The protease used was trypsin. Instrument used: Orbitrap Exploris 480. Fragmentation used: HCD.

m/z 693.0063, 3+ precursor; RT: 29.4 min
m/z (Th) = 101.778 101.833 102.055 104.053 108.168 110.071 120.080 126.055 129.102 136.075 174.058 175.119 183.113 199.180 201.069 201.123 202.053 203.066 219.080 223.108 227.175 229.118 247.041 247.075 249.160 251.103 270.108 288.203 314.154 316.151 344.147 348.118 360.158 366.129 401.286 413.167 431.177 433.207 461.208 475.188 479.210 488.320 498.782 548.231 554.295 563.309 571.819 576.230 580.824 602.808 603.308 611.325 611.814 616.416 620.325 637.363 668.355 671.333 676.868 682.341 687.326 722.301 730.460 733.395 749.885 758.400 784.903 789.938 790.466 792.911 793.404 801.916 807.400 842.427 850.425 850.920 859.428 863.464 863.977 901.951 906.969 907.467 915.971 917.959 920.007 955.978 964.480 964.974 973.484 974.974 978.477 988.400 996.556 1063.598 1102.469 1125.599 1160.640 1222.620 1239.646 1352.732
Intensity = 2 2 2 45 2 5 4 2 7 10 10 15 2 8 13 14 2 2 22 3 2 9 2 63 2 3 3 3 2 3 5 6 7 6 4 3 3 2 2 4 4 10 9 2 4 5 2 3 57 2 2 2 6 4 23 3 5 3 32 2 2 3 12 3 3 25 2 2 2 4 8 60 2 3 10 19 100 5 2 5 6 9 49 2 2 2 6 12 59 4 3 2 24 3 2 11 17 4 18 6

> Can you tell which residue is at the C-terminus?
R, arginine.

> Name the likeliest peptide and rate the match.
MDIDSYLNEHENKSLLR (prob. 99%)

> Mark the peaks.
102.055: E immonium
104.053: M immonium
110.071: H immonium
136.075: Y immonium
175.119: y1
183.113: int(SL-H2O)
199.180: int(LL-CO)
201.123: int(SL)
203.066: int(DS)
219.080: a2
223.108: int(SY-CO)
227.175: int(LL)
229.118: int(DI)
247.075: b2
251.103: int(SY)
288.203: y2
316.151: int(IDS)
344.147: int(DID)
348.118: int(DSY-H2O)
360.158: b3
366.129: int(DSY)
401.286: y3
431.177: int(DIDS)
475.188: b4
479.210: int(IDSY)
488.320: y4
498.782: y8++
554.295: y9-H2O++
563.309: y9++
611.325: y10-H2O++
611.814: y10-NH3++
616.416: y5
620.325: y10++
668.355: y11-NH3++
676.868: y11++
687.326: prec-NH3+++
722.301: b12-H2O++
730.460: y6
749.885: y12-NH3++
758.400: y12++
792.911: y13-H2O++
793.404: y13-NH3++
801.916: y13++
850.425: y14-H2O++
850.920: y14-NH3++
859.428: y14++
906.969: y15-H2O++
907.467: y15-NH3++
915.971: y15++
964.480: y16-H2O++
964.974: y16-NH3++
973.484: y16++
996.556: y8
1125.599: y9
1222.620: y10-NH3
1239.646: y10
1352.732: y11